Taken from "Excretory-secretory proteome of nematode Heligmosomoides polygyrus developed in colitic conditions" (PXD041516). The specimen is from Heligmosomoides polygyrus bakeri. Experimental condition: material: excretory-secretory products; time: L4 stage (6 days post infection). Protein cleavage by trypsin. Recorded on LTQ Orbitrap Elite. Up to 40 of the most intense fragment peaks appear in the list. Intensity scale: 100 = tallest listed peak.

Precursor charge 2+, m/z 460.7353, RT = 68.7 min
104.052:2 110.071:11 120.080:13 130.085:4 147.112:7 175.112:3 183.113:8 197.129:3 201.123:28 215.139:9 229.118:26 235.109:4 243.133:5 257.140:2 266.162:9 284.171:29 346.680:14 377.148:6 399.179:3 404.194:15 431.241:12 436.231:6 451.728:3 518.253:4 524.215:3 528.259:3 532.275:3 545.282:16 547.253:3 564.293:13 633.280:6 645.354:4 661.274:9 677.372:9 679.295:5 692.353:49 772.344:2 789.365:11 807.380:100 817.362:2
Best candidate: IDFNFHK (prob. 99%)
Elemental formula: C44H61N11O11
Theoretical neutral mass: 919.4552 Da
Matched intensity: 78%
Cleavages seen: 6 of 6
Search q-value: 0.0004
Order taken from the database: none
Fragment ions:
  110.071 immonium H
  120.080 immonium F
  130.085 y1-NH3
  147.112 y1
  201.123 a2
  229.118 b2
  266.162 y2-H2O
  284.171 y2
  346.680 y5²⁺
  377.148 int DFN
  399.179 int NFH
  404.194 y6²⁺
  431.241 y3
  451.728 precursor-H2O²⁺
  524.215 int DFNF
  528.259 y4-NH3
  545.282 y4
  692.353 y5
  789.365 y6-H2O
  807.380 y6